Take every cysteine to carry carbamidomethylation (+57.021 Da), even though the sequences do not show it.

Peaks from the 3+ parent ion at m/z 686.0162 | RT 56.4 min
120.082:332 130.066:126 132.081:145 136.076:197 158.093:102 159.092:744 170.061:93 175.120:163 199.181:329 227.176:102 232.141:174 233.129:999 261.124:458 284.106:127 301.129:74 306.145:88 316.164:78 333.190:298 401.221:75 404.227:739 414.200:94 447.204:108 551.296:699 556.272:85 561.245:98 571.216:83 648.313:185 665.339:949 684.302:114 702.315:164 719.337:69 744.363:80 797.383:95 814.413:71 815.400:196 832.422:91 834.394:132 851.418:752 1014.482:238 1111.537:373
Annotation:
- 175.120: y1+
- 232.141: y2+
- 333.190: y3+
- 404.227: y4+
- 551.296: y5+
- 665.339: y6+
- 851.418: y7+
- 1014.482: y8+
- 1111.537: y9+
- 556.272: y9++
- 227.176: b2+
- 832.422: b8+
- 158.093: y1-NH3+
- 316.164: y3-NH3+
- 648.313: y6-NH3+
- 834.394: y7-NH3+
- 744.363: b7-NH3+
- 814.413: b8-H2O+
- 815.400: b8-NH3+
- 199.181: a2+
- 233.129: internal-PY-CO
- 261.124: internal-PY
- 301.129: internal-WN
- 306.145: internal-SFA
- 414.200: internal-IGNE
- 447.204: internal-PYW
- 561.245: internal-PYWN
- 120.082: immonium F
- 136.076: immonium Y
- 159.092: immonium W
Best candidate: LIGNESFALPYWNFATGR - 0.99
Modified residues: none | Precursor error: +2.6 ppm | Share of listed intensity explained: 89% | Bond coverage: 11 of 17 | Protein match: L-dopachrome tautomerase (DCT, P40126) | Species: Homo sapiens | Order not fixed by the main ion series: G3-A8

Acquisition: This sample is of Homo sapiens origin. Cleavage enzyme: trypsin. Ions fragmented via HCD.